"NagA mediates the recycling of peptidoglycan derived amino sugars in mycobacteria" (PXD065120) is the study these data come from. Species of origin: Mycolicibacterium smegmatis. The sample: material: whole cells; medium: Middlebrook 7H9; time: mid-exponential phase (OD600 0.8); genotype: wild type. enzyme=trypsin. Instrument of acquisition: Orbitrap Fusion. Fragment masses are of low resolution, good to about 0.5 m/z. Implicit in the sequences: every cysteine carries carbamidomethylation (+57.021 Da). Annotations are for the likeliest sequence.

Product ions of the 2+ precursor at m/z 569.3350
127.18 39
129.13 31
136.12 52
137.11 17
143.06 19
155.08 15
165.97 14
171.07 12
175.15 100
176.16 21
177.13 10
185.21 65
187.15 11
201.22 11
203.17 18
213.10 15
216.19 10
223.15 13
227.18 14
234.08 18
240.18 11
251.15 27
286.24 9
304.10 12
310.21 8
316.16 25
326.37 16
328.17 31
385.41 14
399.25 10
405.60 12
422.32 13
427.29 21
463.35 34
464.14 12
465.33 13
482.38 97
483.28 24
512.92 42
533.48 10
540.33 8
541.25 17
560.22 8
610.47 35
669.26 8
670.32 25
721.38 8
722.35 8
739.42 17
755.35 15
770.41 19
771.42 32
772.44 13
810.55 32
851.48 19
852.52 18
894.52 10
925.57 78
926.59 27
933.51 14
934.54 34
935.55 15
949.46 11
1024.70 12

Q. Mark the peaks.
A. y1 = 175.15 | y3 = 385.41 | y4 = 482.38 | y5 = 610.47 | y6 = 739.42 | y7 = 810.55 | y8 = 925.57 | y8++ = 463.35 | y9 = 1024.70 | y9++ = 512.92 | b2 = 213.10 | b3 = 328.17 | b4 = 399.25 | y4-NH3 = 465.33 | y6-H2O = 721.38 | b3-H2O = 310.21 | a2 = 185.21 | y4 isotope = 483.28 | y8 isotope = 926.59

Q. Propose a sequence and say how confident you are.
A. IVDAEKPPLR
Estimated confidence: 99%
Lower-ranked matches: nothing close

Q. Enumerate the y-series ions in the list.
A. y1, y3, y4, y5, y6, y7, y8 and y9.

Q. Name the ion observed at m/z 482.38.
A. The identity of the m/z 482.38 peak is y4: the last 4 residues (PPLR), charge 1+.

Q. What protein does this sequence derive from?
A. Short chain dehydrogenase (MSMEG_1114, A0QRH0), residues 231 to 240.